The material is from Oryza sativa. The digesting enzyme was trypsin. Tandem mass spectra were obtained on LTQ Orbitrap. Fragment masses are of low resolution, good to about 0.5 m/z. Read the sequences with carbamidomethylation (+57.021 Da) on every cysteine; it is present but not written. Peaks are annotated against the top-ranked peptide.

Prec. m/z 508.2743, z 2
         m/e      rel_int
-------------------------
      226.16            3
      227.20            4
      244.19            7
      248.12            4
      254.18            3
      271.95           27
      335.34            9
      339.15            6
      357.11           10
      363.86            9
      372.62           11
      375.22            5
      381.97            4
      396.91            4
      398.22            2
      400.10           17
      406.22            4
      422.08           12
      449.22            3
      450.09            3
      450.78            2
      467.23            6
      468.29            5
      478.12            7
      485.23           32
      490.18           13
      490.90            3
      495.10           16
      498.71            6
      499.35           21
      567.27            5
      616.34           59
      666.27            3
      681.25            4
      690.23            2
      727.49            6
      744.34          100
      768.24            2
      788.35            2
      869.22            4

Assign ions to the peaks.
248.12 → y2
335.34 → y3
406.22 → y4
616.34 → y6
744.34 → y7
372.62 → y7++
422.08 → y8++
450.78 → y9++
271.95 → b3
400.10 → b4
681.25 → b7
768.24 → b8
869.22 → b9
363.86 → y7-H2O++
254.18 → b3-H2O
381.97 → b4-H2O
495.10 → b5-H2O
244.19 → a3
485.23 → a5 or y5-H2O
499.35 → precursor-H2O++

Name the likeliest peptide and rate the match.
1. DGVQIPASTK (prob. 0.99)

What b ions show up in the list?
b3, b4, b7, b8 and b9.

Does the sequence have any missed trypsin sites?
The peptide contains none.

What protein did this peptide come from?
Os01g0111200 protein (Os01g0111200, Q0JRB2), residues 80 to 89.

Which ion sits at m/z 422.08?
The ion y8++ gives the peak at m/z 422.08; it corresponds to the last 8 residues (VQIPASTK), charge 2+.